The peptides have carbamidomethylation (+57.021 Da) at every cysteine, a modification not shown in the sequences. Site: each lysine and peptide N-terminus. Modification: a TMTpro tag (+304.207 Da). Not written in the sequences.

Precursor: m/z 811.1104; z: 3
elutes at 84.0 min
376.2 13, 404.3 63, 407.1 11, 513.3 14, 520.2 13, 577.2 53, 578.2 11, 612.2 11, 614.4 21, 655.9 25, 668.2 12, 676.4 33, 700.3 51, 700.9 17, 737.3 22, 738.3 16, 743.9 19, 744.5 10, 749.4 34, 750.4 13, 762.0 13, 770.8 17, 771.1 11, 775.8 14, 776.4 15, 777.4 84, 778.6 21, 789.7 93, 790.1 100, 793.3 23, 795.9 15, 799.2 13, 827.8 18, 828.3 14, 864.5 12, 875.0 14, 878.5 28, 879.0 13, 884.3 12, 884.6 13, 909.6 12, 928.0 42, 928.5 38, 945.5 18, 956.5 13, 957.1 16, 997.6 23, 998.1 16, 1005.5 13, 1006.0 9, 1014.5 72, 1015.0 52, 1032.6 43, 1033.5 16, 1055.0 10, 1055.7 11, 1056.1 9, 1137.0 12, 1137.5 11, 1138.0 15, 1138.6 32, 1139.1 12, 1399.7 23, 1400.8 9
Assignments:
  520.2 y4
  577.2 y5 +G
  676.4 y6 +V
  407.1 y7++ +H
  884.3 y8 +A
  997.6 y9 +L
  1399.7 y13
  700.3 y13++
  743.9 y14++ +S
  827.8 y16++ +PA
  909.6 y17++ +Y
  1014.5 y19++ +PL
  404.3 b1 +V
  614.4 b3 +PL
  777.4 b4 +Y
  945.5 b6 +PA
  1032.6 b7 +S
  878.5 b14++
  928.0 b15++ +V
  956.5 b16++ +G
  1137.5 y11-H2O
  1005.5 b17++ or y19-H2O++
  778.6 b4 13C
  1033.5 b7 13C
  1400.8 y13 13C
ID: VPLYPASPFGTLAHVGPM[Oxidation]TR
Estimated probability: 99%
Mods: oxidation on M18; Formula: C106[13C]7H176N26[15N]2O29S; Theoretical neutral mass: 2430.3054 Da; Mass error: +1.6 ppm; Species: Streptomyces formicae; Precursor neutral mass: 2430.309 Da

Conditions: Biological source: Streptomyces formicae. The sample: material: whole-cell biomass; medium: SFM agar; time: 5 days growth. Digestion: trypsin. The measurements used Orbitrap Eclipse as the mass spectrometer and CID for fragmentation. Low-resolution MS/MS; allow 0.5 m/z on fragment masses.